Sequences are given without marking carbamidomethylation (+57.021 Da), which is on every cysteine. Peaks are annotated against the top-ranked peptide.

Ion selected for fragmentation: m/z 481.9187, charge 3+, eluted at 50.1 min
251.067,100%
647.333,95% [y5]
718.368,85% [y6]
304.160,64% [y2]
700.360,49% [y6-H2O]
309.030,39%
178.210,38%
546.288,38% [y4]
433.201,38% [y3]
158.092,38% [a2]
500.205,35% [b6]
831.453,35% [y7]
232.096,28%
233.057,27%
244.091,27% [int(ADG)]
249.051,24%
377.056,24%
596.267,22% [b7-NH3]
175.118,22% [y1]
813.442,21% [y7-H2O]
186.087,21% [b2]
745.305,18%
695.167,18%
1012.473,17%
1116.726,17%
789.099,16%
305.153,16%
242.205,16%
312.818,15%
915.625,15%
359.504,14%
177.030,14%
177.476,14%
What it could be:
1) NAADGALLATLEER (very high)
Formula: C60H102N18O23
Error: -1.6 ppm
Share of listed intensity explained: 56%
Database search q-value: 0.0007
From protein: Fatty acid synthase (MSMEI_4637, I7GCU8)
Location: 1178-1191
Species: Mycolicibacterium smegmatis
Precursor neutral mass: 1442.734 Da
Stretches of unproven order: N1-A2, A3-A6

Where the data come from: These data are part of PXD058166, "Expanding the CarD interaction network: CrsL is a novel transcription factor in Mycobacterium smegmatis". Organism of origin: Mycolicibacterium smegmatis. Sample conditions: material: cells; genotype: wild type (untagged); time: exponential phase (6 h); medium: Middlebrook 7H9 with 0.2% glycerol and 0.05% Tween 80; extract: anti-FLAG immunoprecipitation eluate. For digestion, trypsin was used. MS2 spectra: HCD, acquired on Orbitrap Fusion Lumos.